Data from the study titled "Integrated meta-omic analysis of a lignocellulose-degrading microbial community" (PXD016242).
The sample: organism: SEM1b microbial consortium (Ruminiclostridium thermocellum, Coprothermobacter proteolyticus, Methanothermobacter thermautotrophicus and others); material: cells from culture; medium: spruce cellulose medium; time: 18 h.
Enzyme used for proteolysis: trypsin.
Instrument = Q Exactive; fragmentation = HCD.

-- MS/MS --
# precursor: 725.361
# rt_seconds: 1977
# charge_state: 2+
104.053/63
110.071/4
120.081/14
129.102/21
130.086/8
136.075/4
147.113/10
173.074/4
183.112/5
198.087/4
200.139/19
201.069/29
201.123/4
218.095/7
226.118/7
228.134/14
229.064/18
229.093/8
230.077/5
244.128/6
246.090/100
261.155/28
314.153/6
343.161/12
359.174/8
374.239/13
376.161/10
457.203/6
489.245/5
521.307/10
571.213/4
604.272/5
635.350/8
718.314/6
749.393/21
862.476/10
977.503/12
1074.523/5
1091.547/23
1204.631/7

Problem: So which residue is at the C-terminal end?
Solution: The residue is lysine (K).

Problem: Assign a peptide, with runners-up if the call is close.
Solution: MNINDINNFLNK
Conf.: very strong
Could also be: none

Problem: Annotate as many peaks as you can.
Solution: 147.11 y1; 261.16 y2; 374.24 y3; 521.31 y4; 635.35 y5; 749.39 y6; 862.48 y7; 977.50 y8; 1091.55 y9; 1204.63 y10; 246.09 b2; 359.17 b3; 129.10 y1-H2O; 130.09 y1-NH3; 244.13 y2-NH3; 1074.52 y9-NH3; 229.06 b2-NH3; 571.21 b5-NH3; 218.10 a2; 200.14 NI-CO internal; 228.13 NI internal; 229.09 NN internal; 230.08 ND internal; 343.16 IND internal; 376.16 NNF internal; 457.20 NIND internal; 489.25 INNF internal; 104.05 M immonium; 120.08 F immonium

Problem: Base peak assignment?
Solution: The peak at m/z 246.090 comes from b2, that is, the first 2 residues (MN), charge 1+.

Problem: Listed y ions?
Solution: y1, y2, y3, y4, y5, y6, y7, y8, y9 and y10.

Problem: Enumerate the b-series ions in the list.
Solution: b2 and b3.

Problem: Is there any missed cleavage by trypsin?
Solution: Count: 0.